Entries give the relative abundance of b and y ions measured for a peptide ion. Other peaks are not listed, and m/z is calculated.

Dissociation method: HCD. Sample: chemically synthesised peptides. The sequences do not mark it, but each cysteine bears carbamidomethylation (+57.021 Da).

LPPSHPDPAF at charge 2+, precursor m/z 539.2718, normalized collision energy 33
> 166.086 560 = y1
> 211.144 240 = b2
> 237.123 90 = y2
> 334.176 490 = y3
> 449.203 60 = y4
> 482.730 350 = y9^2+
> 532.288 90 = b5
> 546.256 330 = y5
> 683.315 60 = y6
> 744.367 140 = b7
> 770.347 50 = y7
> 841.420 30 = b8
> 867.400 1000 = y8
> 912.457 100 = b9
> 964.452 270 = y9

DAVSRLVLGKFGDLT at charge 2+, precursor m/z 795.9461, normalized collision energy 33
> 120.066 30 = y1
> 187.071 170 = b2
> 233.150 90 = y2
> 286.140 130 = b3
> 373.172 20 = b4
> 520.317 30 = b10^2+
> 529.273 150 = b5
> 552.266 110 = y5
> 593.851 360 = b11^2+
> 622.362 400 = b12^2+
> 642.357 160 = b6
> 653.380 20 = y12^2+
> 679.875 1000 = b13^2+
> 702.914 40 = y13^2+
> 736.417 180 = b14^2+
> 737.383 210 = y7
> 738.433 190 = y14^2+
> 741.425 640 = b7
> 850.467 110 = y8
> 854.509 870 = b8
> 911.531 360 = b9
> 949.535 20 = y9
> 1039.626 470 = b10
> 1062.619 20 = y10
> 1186.694 100 = b11
> 1218.720 10 = y11
> 1243.716 30 = b12
> 1305.753 30 = y12
> 1358.743 30 = b13

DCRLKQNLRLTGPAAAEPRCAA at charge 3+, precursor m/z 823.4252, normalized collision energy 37
> 161.092 20 = y2
> 276.065 80 = b2
> 321.123 70 = y3
> 432.166 70 = b3
> 507.245 20 = y10^2+
> 545.250 30 = b4
> 574.277 1000 = y5
> 592.819 60 = b9^2+
> 673.345 40 = b5
> 703.319 40 = y6
> 720.872 20 = y14^2+
> 728.396 40 = b12^2+
> 774.356 100 = y7
> 776.922 30 = b13^2+
> 777.414 50 = y15^2+
> 801.404 20 = b6
> 812.441 90 = b14^2+
> 834.436 80 = y16^2+
> 845.393 100 = y8
> 847.960 60 = b15^2+
> 883.478 80 = b16^2+
> 898.465 110 = y17^2+
> 916.431 80 = y9
> 947.999 340 = b17^2+
> 962.513 80 = y18^2+
> 996.526 30 = b18^2+
> 1013.483 100 = y10
> 1019.055 100 = y19^2+
> 1070.505 120 = y11
> 1171.552 80 = y12
> 1284.636 40 = y13

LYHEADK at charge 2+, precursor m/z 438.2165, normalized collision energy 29
> 147.113 230 = y1
> 262.140 70 = y2
> 277.155 80 = b2
> 300.143 740 = y5^2+
> 333.177 200 = y3
> 381.674 450 = y6^2+
> 414.214 170 = b3
> 462.219 350 = y4
> 543.256 50 = b4
> 599.278 1000 = y5
> 614.293 40 = b5
> 729.320 110 = b6
> 762.342 440 = y6

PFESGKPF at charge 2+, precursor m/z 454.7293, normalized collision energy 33
> 166.086 260 = y1
> 245.128 420 = b2
> 263.139 1000 = y2
> 372.190 50 = b7^2+
> 374.171 200 = b3
> 391.234 50 = y3
> 448.255 80 = y4
> 461.203 50 = b4
> 518.225 20 = b5
> 535.287 160 = y5
> 646.320 260 = b6
> 664.330 210 = y6
> 743.372 20 = b7
> 811.398 230 = y7

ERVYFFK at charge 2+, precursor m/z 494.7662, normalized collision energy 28
> 147.113 730 = y1
> 274.645 20 = b4^2+
> 286.151 60 = b2
> 294.181 400 = y2
> 348.179 30 = b5^2+
> 385.219 50 = b3
> 430.245 300 = y6^2+
> 441.250 100 = y3
> 548.283 350 = b4
> 604.313 60 = y4
> 695.351 1000 = b5
> 703.381 50 = y5
> 842.420 650 = b6

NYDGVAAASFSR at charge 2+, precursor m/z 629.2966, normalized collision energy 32
> 175.119 50 = y1
> 262.151 30 = y2
> 278.114 260 = b2
> 393.140 90 = b3
> 409.219 40 = y3
> 450.162 110 = b4
> 496.251 120 = y4
> 549.230 20 = b5
> 567.289 210 = y5
> 620.267 10 = b6
> 638.326 360 = y6
> 709.363 1000 = y7
> 808.431 120 = y8
> 865.453 490 = y9
> 980.480 700 = y10
> 1143.543 10 = y11

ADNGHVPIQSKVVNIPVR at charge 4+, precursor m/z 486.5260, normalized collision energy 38
> 175.119 360 = y1
> 186.124 130 = y3^2+
> 187.071 90 = b2
> 274.187 130 = y2
> 297.635 20 = b6^2+
> 371.240 1000 = y3
> 462.803 20 = y8^2+
> 484.324 110 = y4
> 495.195 210 = b5
> 594.263 350 = b6
> 598.367 260 = y5
> 675.417 30 = y12^2+
> 697.436 430 = y6
> 796.504 340 = y7
> 804.400 60 = b8
> 924.599 90 = y8
> 932.458 30 = b9
> 1011.631 140 = y9
> 1139.690 50 = y10

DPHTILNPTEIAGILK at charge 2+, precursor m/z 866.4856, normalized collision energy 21
> 350.146 20 = b3
> 451.194 20 = b4
> 564.278 30 = b5
> 677.362 30 = b6
> 736.891 10 = b14^2+
> 760.446 610 = y14^2+
> 791.405 20 = b7
> 808.972 1000 = y15^2+
> 941.567 50 = y9
> 1055.609 50 = y10
> 1168.694 50 = y11
> 1281.778 30 = y12
> 1382.825 30 = y13

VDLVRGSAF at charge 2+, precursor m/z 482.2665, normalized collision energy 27
> 166.086 480 = y1
> 215.103 420 = b2
> 237.123 110 = y2
> 328.187 110 = b3
> 364.208 20 = b7^2+
> 375.219 90 = y7^2+
> 381.177 10 = y4
> 399.727 10 = b8^2+
> 427.255 10 = b4
> 537.278 250 = y5
> 583.356 70 = b5
> 636.346 460 = y6
> 640.378 20 = b6
> 727.410 170 = b7
> 749.430 1000 = y7
> 798.447 530 = b8
> 864.457 910 = y8

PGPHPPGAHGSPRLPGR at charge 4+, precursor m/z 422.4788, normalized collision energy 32
> 155.081 180 = b2
> 175.119 170 = y1
> 243.627 20 = b5^2+
> 252.134 30 = b3
> 326.186 190 = y9^3+
> 329.193 70 = y3
> 349.865 30 = y10^3+
> 368.872 60 = y11^3+
> 389.193 240 = b4
> 401.223 450 = y12^3+
> 420.246 350 = y8^2+
> 433.574 820 = y13^3+
> 442.277 30 = y4
> 479.260 100 = y14^3+
> 486.246 60 = b5
> 488.775 170 = y9^2+
> 511.611 20 = y15^3+
> 524.294 80 = y10^2+
> 530.618 200 = y16^3+
> 552.805 310 = y11^2+
> 601.331 1000 = y12^2+
> 640.320 40 = b7
> 649.857 850 = y13^2+
> 711.357 70 = b8
> 718.387 50 = y14^2+
> 839.485 20 = y8

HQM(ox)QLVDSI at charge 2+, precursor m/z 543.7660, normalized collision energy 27
> 110.071 40 = H immonium
> 132.102 390 = y1
> 219.134 630 = y2
> 266.125 90 = b2
> 271.113 190 = b4^2+
> 327.655 410 = b5^2+
> 334.161 180 = y3
> 377.189 130 = b6^2+
> 413.160 50 = b3
> 433.229 20 = y4
> 434.703 40 = b7^2+
> 478.219 90 = b8^2+
> 541.219 530 = b4
> 546.313 20 = y5
> 654.303 1000 = b5
> 753.371 950 = b6
> 868.398 660 = b7
> 955.430 310 = b8

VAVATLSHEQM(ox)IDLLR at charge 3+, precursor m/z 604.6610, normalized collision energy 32
> 171.113 1000 = b2
> 175.119 294 = y1
> 270.181 196 = b3
> 288.203 196 = y2
> 341.218 78 = b4
> 401.287 333 = y3
> 516.314 216 = y4
> 585.800 294 = y9^2+
> 629.316 314 = y10^2+
> 685.858 314 = y11^2+
> 736.382 490 = y12^2+
> 762.890 157 = b14^2+
> 771.901 726 = y13^2+
> 776.433 78 = y6
> 821.435 451 = y14^2+
> 856.954 216 = y15^2+
> 904.492 118 = y7
> 1033.535 137 = y8
> 1170.594 59 = y9
> 1257.626 118 = y10

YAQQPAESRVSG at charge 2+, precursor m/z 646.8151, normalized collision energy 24
> 163.071 20 = y2
> 235.108 80 = b2
> 363.166 180 = b3
> 401.706 100 = y8^2+
> 491.225 280 = b4
> 505.273 50 = y5
> 529.765 160 = y10^2+
> 565.283 30 = y11^2+
> 565.783 60 = b10^2+
> 609.299 40 = b11^2+
> 634.315 20 = y6
> 705.353 30 = y7
> 788.357 30 = b7
> 802.405 1000 = y8
> 930.464 200 = y9
> 1058.522 20 = y10